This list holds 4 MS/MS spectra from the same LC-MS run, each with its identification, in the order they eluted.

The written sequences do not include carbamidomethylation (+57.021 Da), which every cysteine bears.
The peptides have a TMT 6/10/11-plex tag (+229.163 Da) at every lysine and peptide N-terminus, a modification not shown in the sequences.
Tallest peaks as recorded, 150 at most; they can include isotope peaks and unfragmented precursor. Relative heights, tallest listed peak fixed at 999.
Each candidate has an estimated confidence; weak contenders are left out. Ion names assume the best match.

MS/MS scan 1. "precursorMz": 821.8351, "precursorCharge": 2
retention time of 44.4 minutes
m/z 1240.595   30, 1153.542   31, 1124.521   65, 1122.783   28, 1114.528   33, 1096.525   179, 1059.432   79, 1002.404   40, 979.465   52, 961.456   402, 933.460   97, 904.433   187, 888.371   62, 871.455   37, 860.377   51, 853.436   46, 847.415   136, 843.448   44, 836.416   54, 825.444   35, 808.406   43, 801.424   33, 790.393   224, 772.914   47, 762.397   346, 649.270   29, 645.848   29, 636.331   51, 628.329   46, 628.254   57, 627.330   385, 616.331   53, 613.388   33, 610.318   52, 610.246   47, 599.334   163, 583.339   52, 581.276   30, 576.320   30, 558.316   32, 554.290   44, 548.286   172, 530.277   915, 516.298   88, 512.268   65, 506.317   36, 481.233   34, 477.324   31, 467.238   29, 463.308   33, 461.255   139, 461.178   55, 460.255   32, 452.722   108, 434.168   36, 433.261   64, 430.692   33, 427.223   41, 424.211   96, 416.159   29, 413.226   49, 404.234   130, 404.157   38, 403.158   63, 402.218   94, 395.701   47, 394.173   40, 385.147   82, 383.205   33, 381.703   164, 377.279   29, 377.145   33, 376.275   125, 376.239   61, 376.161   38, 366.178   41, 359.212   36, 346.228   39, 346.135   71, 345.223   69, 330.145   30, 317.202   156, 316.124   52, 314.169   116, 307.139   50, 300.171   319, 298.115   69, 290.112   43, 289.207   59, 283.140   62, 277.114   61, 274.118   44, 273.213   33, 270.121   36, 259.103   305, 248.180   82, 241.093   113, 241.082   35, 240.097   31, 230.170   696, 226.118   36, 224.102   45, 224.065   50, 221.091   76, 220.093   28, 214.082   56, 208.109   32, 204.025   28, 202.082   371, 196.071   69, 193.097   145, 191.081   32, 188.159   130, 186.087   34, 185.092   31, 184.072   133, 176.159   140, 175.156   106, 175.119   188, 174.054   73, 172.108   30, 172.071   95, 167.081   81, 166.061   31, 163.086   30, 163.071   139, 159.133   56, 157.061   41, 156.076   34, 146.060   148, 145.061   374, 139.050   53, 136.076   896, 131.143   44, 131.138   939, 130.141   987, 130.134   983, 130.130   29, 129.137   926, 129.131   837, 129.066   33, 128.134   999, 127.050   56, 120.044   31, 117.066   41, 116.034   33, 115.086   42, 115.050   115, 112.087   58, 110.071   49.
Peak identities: {"128.13": "tag reporter", "130.14": "tag reporter", "130.13": "tag reporter", "131.14": "tag reporter", "129.14": "tag reporter", "530.28": "b4-H3PO4+", "136.08": "Y immonium", "129.13": "tag reporter", "230.17": "whole tag", "961.46": "b9-H3PO4+", "627.33": "b5-H3PO4+", "145.06": "y2-H2O+", "202.08": "y3-H2O+", "259.10": "y4-H2O+", "790.39": "b6-H3PO4+", "904.43": "b8-H3PO4+", "317.20": "b1+", "193.10": "internal YG-CO", "461.26": "b3+", "163.07": "y2+", "847.42": "b7-H3PO4+", "404.23": "b2+", "115.05": "internal GG", "172.07": "internal GGG", "1059.43": "b9+", "221.09": "internal YG", "346.14": "y5-H2O+", "1124.52": "b10-H3PO4+", "433.26": "a3+", "403.16": "y6-H2O+", "888.37": "b6+", "277.11": "y4+", "376.24": "a2+", "289.21": "a1+", "628.25": "b4+", "860.38": "a6+", "610.25": "b4-H2O+", "628.33": "b5-H3PO4+ iso1", "131.14": "tag reporter", "1002.40": "b8+", "130.13": "tag reporter", "220.09": "y3+"}
Shortlist:
1) SSGS(+79.97)PYGGGYGSGGGS, probability 99%
Mods: phosphorylation on S4
Precursor error: +2.8 ppm
Intensity explained: 65%
From protein: Heterogeneous nuclear ribonucleoprotein A3 (HNRNPA3, P51991)
Precursor neutral mass: 1641.656 Da

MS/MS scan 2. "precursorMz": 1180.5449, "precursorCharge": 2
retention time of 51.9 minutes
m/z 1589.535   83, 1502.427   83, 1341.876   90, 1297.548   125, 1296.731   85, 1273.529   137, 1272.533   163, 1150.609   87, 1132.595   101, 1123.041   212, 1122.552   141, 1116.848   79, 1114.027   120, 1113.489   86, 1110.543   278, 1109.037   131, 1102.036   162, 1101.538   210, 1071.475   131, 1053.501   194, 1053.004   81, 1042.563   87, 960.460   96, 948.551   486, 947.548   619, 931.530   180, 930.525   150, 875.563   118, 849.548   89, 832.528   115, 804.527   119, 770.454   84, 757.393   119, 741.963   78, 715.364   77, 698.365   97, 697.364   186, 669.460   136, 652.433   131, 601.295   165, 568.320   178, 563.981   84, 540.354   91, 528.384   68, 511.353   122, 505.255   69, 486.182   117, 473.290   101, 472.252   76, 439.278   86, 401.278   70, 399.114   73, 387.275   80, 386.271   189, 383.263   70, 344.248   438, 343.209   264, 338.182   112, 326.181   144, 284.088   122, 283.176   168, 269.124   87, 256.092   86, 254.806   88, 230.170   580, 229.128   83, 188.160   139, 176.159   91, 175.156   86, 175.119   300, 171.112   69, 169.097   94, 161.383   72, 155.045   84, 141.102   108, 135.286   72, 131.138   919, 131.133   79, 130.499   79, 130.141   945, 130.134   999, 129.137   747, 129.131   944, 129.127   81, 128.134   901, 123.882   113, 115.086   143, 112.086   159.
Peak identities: {"130.13": "tag reporter", "130.14": "tag reporter", "129.13": "tag reporter", "131.14": "tag reporter", "128.13": "tag reporter", "129.14": "tag reporter", "947.55": "b6+", "230.17": "whole tag", "948.55": "b6+ iso1", "175.12": "y1+", "343.21": "y3+", "386.27": "b1+", "931.53": "b6-NH3+ iso1", "112.09": "R-NH3 immonium", "930.53": "b6-NH3+", "326.18": "y3-NH3+", "669.46": "b4+", "652.43": "b4-NH3+", "804.53": "a5+", "757.39": "y6+", "832.53": "b5+", "229.13": "y2-NH3+", "129.13": "tag reporter", "387.28": "b1+ iso1", "131.13": "tag reporter", "528.38": "a3+"}
Shortlist:
1) RGLLYDS(+79.97)DEEDEERPAR with an M+1 precursor, probability 85%
2) something else, probability 15%
Mods: phosphorylation on S7
Intensity explained: 57%
From protein: DNA replication licensing factor MCM2 (MCM2, P49736)
Precursor neutral mass: 2359.075 Da (M+1 peak)

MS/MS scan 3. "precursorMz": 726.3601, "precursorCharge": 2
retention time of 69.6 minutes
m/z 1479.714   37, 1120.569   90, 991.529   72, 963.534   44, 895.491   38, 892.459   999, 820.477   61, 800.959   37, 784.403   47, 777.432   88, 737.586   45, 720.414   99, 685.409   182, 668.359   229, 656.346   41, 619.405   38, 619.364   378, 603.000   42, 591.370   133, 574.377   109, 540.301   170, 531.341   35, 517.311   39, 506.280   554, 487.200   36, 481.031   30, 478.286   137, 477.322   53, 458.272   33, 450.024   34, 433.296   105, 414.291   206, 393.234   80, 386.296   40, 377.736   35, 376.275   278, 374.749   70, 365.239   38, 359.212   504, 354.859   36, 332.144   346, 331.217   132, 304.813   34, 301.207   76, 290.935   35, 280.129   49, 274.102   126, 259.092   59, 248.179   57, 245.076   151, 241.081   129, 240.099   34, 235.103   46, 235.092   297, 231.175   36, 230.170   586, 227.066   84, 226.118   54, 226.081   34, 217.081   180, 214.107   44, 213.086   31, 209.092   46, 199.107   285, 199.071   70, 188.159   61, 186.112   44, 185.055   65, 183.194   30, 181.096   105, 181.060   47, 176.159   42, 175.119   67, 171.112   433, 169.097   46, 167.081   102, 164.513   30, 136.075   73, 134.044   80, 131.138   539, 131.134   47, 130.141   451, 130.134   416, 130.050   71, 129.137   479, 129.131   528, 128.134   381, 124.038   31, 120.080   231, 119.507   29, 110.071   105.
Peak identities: {"892.46": "b6+", "230.17": "whole tag", "506.28": "b2+", "131.14": "tag reporter", "129.13": "tag reporter", "359.21": "b1+", "129.14": "tag reporter", "130.14": "tag reporter", "171.11": "internal PT-CO", "130.13": "tag reporter", "128.13": "tag reporter", "619.36": "b3+", "332.14": "y3+", "235.09": "y2+", "199.11": "internal PT", "120.08": "F immonium", "217.08": "y2-H2O+", "478.29": "a2+", "591.37": "a3+", "331.22": "a1+", "274.10": "internal TGD", "181.10": "internal PT-H2O", "720.41": "b4+", "1120.57": "b8+", "777.43": "b5+", "134.04": "y1+", "991.53": "b7+", "131.13": "tag reporter", "963.53": "a7+", "231.18": "whole tag iso1"}
Shortlist:
1) EFITGDVEPTD, probability 99%
Mods: only the fixed ones
Precursor error: +1.8 ppm
Intensity explained: 68%
From protein: Nucleosome assembly protein 1-like 4 (NAP1L4, Q99733)
Precursor neutral mass: 1450.706 Da

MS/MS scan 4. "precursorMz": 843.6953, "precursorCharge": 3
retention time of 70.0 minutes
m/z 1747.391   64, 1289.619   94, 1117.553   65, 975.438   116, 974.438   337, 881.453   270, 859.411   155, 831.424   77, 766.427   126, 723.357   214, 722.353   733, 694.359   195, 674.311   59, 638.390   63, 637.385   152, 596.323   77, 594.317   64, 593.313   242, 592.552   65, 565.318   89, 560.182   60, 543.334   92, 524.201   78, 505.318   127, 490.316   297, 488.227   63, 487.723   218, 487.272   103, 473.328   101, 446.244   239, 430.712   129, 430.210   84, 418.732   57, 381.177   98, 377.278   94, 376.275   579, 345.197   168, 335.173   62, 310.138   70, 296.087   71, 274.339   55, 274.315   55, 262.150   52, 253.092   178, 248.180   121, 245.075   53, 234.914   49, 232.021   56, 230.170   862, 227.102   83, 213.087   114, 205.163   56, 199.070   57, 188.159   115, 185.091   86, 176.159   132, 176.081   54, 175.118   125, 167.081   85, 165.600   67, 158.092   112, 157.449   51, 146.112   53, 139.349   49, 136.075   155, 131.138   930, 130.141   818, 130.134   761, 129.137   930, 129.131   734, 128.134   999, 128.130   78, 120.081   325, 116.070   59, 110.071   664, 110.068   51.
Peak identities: {"128.13": "tag reporter", "129.14": "tag reporter", "131.14": "tag reporter", "230.17": "whole tag", "130.14": "tag reporter", "130.13": "tag reporter", "129.13": "tag reporter", "722.35": "b4+", "110.07": "H immonium", "376.28": "y1+", "974.44": "b6+", "120.08": "F immonium", "490.32": "y2+", "881.45": "y5+", "593.31": "b3+", "446.24": "b2+", "487.72": "b6++", "723.36": "b4+ iso1", "694.36": "a4+", "253.09": "internal HD", "345.20": "b1+", "859.41": "b5+", "637.39": "y3+", "430.71": "b5++ iso1", "766.43": "y4+", "975.44": "b6+ iso1", "213.09": "internal DP", "377.28": "y1+ iso1", "565.32": "a3+", "185.09": "internal DP-CO", "430.21": "b5++", "128.13": "tag reporter", "594.32": "b3+ iso1", "638.39": "y3+ iso1", "488.23": "b6++ iso1", "245.08": "internal DE"}
Shortlist:
1) DTFEHDPS(+79.97)ES(+79.97)IDEFNK with an M+1 precursor, probability 99%
Mods: phosphorylation on S8 and phosphorylation on S10
Intensity explained: 80%
From protein: Bcl-2-associated transcription factor 1 (BCLAF1, Q9NYF8)
Precursor neutral mass: 2528.064 Da (M+1 peak)

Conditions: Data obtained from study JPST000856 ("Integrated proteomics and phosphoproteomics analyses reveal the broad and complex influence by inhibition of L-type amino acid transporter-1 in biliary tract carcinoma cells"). The origin of the sample is Homo sapiens. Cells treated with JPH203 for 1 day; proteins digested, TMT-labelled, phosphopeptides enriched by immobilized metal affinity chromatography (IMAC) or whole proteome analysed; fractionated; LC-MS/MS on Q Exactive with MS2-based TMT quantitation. Protease for the digest: trypsin. These spectra were measured on Q Exactive.